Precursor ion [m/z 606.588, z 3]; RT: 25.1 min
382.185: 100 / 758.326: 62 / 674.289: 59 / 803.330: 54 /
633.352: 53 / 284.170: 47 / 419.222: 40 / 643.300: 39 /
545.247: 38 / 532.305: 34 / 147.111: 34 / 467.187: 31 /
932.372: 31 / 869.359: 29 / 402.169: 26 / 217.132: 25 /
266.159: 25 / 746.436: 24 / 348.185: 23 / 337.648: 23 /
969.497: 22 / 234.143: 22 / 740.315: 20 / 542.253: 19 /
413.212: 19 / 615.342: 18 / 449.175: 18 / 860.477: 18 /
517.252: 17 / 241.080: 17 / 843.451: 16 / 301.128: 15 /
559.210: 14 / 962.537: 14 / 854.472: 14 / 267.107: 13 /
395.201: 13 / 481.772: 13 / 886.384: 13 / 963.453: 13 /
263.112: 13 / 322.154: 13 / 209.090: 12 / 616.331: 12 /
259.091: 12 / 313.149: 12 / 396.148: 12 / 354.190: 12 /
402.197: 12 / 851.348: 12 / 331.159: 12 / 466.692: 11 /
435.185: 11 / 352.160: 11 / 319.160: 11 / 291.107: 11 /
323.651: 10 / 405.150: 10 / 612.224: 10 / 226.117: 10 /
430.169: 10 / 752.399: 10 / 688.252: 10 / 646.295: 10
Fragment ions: 382.185 -> b(3), 758.326 -> y(6), 674.289 -> b(5), 803.330 -> b(6), 284.170 -> y(2), 643.300 -> y(5), 545.247 -> b(4), 147.111 -> y(1), 932.372 -> b(7), 869.359 -> y(7)-NH3, 402.169 -> b(6)^2, 217.132 -> a(2), 266.159 -> y(2)-H2O, 337.648 -> b(5)^2, 740.315 -> y(6)-H2O, 542.253 -> y(4), 413.212 -> y(3), 517.252 -> a(4), 241.080 -> EE-H2O internal, 301.128 -> HY internal, 559.210 -> HYEE internal, 267.107 -> EH internal, 395.201 -> y(3)-H2O, 886.384 -> y(7), 322.154 -> y(5)^2, 259.091 -> EE internal, 313.149 -> y(5)-H2O^2, 396.148 -> EEH internal, 354.190 -> a(3), 466.692 -> b(7)^2, 435.185 -> y(7)-NH3^2, 430.169 -> HYE internal, 646.295 -> a(5)
Sequences that fit:
- (+26.02)-FAHYEEEQDTEEHK (prob. 85%)
- something unlisted (prob. 15%)
Mods: an acetaldehyde adduct on the N-terminus
Monoisotopic mass: 1816.7540 Da
Bonds covered: 11 of 13
Protein: PAS/PAC sensor protein (Fjoh_2525, A5FGW8)
Neutral mass: 1816.742 Da
Stretches of unproven order: F1-H3

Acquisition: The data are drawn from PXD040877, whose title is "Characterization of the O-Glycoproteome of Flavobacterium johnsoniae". The sample is from Flavobacterium johnsoniae UW101. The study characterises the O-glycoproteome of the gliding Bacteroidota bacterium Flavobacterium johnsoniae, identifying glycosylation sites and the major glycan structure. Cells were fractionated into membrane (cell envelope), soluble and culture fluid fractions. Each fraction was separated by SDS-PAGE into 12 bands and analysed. Conditions of this sample: strain: UW101; material: soluble fraction; extract: SDS-PAGE gel bands, trypsin digest. The proteins were cleaved with trypsin. What were the spectra measured on? Orbitrap Fusion Lumos.